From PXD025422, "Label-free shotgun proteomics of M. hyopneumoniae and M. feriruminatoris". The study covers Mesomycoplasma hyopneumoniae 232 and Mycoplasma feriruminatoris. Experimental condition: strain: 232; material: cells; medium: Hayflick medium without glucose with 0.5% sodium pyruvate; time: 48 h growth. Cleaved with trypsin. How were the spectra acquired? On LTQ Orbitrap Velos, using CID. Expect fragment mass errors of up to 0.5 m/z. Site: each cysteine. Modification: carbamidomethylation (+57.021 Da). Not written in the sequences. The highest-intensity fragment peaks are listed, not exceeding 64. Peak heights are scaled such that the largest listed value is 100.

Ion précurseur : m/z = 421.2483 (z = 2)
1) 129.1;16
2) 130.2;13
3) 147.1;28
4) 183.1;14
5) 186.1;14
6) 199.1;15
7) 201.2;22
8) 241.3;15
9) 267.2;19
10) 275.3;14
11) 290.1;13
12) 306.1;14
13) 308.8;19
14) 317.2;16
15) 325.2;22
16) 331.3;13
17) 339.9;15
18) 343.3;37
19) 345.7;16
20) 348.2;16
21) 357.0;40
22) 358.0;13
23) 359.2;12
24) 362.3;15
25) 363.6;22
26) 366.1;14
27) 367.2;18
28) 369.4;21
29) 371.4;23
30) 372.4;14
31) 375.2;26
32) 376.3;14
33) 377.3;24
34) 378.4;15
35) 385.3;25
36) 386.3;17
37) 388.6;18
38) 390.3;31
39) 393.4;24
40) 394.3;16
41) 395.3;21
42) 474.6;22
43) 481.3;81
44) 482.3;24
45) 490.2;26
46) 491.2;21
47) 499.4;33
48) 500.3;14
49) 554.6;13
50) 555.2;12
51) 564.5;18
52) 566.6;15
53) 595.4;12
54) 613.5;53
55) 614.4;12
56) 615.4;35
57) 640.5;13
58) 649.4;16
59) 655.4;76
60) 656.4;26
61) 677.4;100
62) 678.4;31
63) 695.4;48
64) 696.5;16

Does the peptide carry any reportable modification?
None.

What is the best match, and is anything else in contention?
1. EVNRPVK, probability 0.95

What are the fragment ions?
b_4-18 481.3, y_5 613.5, b_6 695.4, y_6^2+ 357.0, y_3 343.3, y_4 499.4, y_1 147.1, b_4-18 isotope 482.3, a_2 201.2, b_3-18 325.2, b_6 isotope 696.5, y_1-18 129.1, y_4 isotope 500.3, y_5 isotope 614.4

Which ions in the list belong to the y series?
y1, y3, y4, y5 and y6.

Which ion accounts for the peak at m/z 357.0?
m/z 357.0 is identified as y_6^2+, representing the last 6 residues (VNRPVK), charge 2+.